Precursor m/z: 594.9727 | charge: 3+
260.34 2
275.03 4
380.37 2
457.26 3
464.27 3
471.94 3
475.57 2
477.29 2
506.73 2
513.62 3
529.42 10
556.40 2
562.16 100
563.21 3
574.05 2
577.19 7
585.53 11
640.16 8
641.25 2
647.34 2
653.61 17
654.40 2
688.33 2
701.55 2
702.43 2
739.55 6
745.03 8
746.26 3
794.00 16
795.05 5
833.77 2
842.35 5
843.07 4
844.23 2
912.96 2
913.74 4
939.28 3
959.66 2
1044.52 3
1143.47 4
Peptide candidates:
1. VPGGS[Phospho]PLGVSLVYSDKK 95%
PTMs: phosphorylation on S5
Error: -0.1 ppm
Bond coverage: 6 of 16
Protein match: Protein capicua homolog (CIC, Q96RK0)
Observed mass: 1781.896 Da
Peak labels:
| m/z | ion |
|---|---|
| 562.16 | precursor-H3PO4+++ |
| 653.61 | b13++ or y12++ |
| 794.00 | y15++ |
| 529.42 | y16-H3PO4+++ or y15+++ |
| 745.03 | b8 or y15-H3PO4++ |
| 640.16 | y5 |
| 842.35 | y16++ |
| 1143.47 | b12 |
| 275.03 | y2 |
| 513.62 | b11-H2O++ |
| 1044.52 | b11 |
| 457.26 | b10-H2O++ |
| 939.28 | y8 |
| 641.25 | y5 iso1 |
| 647.34 | b8-H3PO4 |

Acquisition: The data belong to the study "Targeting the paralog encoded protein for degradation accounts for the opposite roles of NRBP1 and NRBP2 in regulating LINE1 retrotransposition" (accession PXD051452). The biological source of the sample is Homo sapiens. Enzymatic digestion was performed using trypsin. Fragments were measured at unit resolution, so match them within 0.5 m/z.